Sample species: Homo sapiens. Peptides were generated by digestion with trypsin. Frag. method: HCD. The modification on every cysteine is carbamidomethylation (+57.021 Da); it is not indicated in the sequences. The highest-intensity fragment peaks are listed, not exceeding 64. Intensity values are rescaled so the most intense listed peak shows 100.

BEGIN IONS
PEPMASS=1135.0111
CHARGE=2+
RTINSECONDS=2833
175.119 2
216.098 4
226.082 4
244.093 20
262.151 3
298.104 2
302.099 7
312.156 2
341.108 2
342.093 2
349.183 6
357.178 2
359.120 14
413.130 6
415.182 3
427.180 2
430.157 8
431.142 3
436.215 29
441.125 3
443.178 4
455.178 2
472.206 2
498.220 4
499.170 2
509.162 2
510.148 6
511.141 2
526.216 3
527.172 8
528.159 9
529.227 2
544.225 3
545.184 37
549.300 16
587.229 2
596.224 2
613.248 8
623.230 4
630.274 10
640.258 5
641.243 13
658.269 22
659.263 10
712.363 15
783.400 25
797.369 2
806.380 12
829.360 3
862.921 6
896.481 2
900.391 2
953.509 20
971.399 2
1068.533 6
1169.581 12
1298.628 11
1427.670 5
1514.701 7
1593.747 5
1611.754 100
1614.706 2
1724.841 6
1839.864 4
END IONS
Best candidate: NEDADLPSEETDGIAYISSSR - confident
Chemical formula: C93H145N25O41 | Calculated monoisotopic mass: 2268.0030 Da | Precursor mass error: +2.1 ppm | Explained intensity: 88% | Protein match: Protein kinase C zeta type (PRKCZ, Q05513) | Location: 199-219 | Organism: Homo sapiens | Observed mass: 2268.008 Da | Stretches of unproven order: N1-E2
Assignments:
175.119  y(1)
262.151  y(2)
349.183  y(3)
436.215  y(4)
549.300  y(5)
712.363  y(6)
783.400  y(7)
896.481  y(8)
953.509  y(9)
1068.533  y(10)
1169.581  y(11)
1298.628  y(12)
1427.670  y(13)
1514.701  y(14)
1611.754  y(15)
806.380  y(15)(2+)
1724.841  y(16)
862.921  y(16)(2+)
1839.864  y(17)
244.093  b(2)
359.120  b(3)
430.157  b(4)
545.184  b(5)
658.269  b(6)
971.399  b(9)
1593.747  y(15)-H2O
797.369  y(15)-H2O(2+)
226.082  b(2)-H2O
341.108  b(3)-H2O
342.093  b(3)-NH3
413.130  b(4)-NH3
527.172  b(5)-H2O
528.159  b(5)-NH3
640.258  b(6)-H2O
641.243  b(6)-NH3
216.098  a(2)
630.274  a(6)
302.099  internal DAD
357.178  internal DGIA
415.182  internal DADL
431.142  internal EDAD
443.178  internal PSEE
544.225  internal PSEET